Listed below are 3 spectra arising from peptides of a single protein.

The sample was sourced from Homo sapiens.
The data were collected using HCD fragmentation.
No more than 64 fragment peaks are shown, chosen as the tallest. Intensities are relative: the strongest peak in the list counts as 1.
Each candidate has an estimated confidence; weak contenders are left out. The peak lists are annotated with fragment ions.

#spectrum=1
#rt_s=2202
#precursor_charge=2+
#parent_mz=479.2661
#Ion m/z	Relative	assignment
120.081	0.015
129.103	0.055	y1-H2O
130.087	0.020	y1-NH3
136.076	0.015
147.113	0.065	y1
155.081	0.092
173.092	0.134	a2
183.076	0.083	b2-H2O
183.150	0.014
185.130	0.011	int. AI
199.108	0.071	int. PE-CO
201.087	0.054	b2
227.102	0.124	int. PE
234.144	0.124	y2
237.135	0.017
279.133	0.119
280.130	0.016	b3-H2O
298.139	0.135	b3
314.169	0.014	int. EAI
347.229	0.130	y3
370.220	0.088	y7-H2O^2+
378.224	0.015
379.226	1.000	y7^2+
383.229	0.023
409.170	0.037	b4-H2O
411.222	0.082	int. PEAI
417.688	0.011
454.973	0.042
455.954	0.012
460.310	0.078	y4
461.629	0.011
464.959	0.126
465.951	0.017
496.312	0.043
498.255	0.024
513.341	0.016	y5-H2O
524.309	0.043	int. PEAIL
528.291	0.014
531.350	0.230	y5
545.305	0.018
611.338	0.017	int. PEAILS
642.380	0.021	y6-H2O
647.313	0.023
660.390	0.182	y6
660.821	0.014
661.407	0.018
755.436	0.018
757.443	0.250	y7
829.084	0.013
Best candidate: EAPEAILSK, probability 0.99

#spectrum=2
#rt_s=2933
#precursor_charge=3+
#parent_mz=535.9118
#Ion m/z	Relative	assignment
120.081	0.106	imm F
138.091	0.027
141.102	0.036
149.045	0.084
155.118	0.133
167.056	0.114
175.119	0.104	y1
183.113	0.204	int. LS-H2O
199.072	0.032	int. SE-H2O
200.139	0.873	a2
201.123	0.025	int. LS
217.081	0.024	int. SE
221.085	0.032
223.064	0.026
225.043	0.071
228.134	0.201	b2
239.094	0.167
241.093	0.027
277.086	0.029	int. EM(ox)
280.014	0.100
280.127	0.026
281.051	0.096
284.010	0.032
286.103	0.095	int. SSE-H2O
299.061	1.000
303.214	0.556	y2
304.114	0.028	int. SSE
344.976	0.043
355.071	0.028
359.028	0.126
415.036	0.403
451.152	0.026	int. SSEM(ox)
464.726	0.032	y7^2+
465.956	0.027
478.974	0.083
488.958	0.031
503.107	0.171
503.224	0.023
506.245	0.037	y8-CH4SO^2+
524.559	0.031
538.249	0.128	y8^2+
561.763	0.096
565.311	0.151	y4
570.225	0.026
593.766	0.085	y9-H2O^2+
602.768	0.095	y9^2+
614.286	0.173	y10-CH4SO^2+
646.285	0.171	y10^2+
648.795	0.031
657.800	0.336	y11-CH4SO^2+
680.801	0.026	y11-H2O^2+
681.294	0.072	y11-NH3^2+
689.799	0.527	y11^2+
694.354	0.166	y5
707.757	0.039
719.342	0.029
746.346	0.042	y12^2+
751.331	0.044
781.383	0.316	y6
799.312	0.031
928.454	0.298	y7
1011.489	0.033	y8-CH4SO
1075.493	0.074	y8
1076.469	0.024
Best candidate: NLSSEM(ox)FSEFDKR, probability 0.99

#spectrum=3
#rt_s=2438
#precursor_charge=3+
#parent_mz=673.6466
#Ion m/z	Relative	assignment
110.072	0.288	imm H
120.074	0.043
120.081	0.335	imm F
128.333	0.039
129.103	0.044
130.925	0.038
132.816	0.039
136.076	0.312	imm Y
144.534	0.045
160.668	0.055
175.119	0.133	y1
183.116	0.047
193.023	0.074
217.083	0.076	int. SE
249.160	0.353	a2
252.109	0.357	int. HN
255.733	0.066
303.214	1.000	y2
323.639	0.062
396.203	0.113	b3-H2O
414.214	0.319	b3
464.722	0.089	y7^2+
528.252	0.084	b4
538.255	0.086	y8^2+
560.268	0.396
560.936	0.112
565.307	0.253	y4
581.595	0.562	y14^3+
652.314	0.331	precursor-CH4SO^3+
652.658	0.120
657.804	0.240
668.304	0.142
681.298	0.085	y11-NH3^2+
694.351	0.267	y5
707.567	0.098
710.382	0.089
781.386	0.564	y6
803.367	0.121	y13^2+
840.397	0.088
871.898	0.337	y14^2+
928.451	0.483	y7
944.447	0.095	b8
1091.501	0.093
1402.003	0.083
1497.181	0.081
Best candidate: YIHNLSSEM(ox)FSEFDKR, probability 0.99

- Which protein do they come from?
  Prolactin (PRL, P01236).

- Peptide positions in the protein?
  YIHNLSSEMFSEFDKR (56-71), NLSSEMFSEFDKR (59-71), EAPEAILSK (135-143).

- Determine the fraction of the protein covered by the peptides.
  11% of the protein: 25 of 227 residues.